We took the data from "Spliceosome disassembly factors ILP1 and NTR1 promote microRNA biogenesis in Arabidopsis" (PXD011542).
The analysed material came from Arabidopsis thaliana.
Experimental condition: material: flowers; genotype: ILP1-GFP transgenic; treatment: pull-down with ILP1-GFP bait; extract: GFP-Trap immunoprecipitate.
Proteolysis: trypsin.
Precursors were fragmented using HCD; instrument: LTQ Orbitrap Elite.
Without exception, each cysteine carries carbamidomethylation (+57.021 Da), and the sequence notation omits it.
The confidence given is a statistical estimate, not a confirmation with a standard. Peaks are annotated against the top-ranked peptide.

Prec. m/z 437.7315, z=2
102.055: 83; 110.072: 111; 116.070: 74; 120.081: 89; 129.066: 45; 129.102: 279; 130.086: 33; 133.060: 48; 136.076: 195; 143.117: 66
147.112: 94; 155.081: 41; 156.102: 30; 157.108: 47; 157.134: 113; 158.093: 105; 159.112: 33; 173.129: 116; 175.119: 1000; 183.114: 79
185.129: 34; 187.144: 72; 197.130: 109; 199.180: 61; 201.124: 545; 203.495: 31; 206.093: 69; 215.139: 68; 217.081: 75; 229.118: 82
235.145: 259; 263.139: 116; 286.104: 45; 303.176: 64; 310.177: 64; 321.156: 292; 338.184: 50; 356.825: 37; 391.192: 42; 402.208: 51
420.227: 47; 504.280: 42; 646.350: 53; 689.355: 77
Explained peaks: no ion series assigned
Proposed sequence: none found
Measured neutral mass: 873.448 Da